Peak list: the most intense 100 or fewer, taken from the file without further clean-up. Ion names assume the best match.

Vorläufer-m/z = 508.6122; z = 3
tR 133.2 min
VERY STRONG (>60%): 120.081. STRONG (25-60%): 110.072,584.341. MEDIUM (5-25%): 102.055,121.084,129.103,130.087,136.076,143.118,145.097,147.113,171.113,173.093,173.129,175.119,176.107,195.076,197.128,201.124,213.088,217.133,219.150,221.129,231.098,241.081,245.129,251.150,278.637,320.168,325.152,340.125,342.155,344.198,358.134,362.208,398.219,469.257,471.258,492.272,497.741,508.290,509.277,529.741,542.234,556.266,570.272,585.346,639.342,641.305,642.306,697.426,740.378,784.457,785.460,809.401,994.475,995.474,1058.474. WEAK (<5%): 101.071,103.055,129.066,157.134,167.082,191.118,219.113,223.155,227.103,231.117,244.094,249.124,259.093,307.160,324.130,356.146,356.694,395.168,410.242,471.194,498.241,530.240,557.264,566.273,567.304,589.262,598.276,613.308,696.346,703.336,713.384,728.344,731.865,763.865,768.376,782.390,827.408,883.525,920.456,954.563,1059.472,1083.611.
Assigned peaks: [(147.11, "y_1"), (471.26, "y_5"), (584.34, "y_6"), (697.43, "y_7"), (784.46, "y_8"), (883.53, "y_9"), (954.56, "y_10"), (1083.61, "y_11"), (639.34, "y_13(2+)"), (570.27, "b_5"), (641.31, "b_6"), (740.38, "b_7"), (827.41, "b_8"), (129.10, "y_1-18"), (130.09, "y_1-17"), (809.40, "b_8-18"), (219.15, "a_2"), (613.31, "a_6"), (143.12, "int(AV-28)"), (171.11, "int(AV)"), (173.13, "int(SL-28)"), (201.12, "int(SL)"), (324.13, "int(GHE)"), (325.15, "int(LD(-h2o)GG)"), (342.16, "int(FGH)"), (395.17, "int(GHEA)"), (102.06, "Imm-E"), (110.07, "Imm-H"), (120.08, "Imm-F"), (121.08, "Imm-F M+1"), (585.35, "y_6 M+1"), (642.31, "b_6 M+1"), (785.46, "y_8 M+1")]
Assignment: VFGHEAVSLLD(-h2o)GGLK (confidence 85%)
Modifications: dehydration on D11
Theoretical neutral mass: 1522.8144 Da
Error: +0.3 ppm
Backbone bonds with an ion: 9 of 14
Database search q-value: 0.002
Protein match: Sulfurtransferase (MPST, A0A8V0YPU2)
Position in protein: 169-183
Protein's organism: Gallus gallus

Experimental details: Sample details: organism: Gallus gallus; fraction: high-pH fraction 7. Digestion: trypsin. The peptide ions were fragmented by HCD; the mass spectrometer was Q Exactive.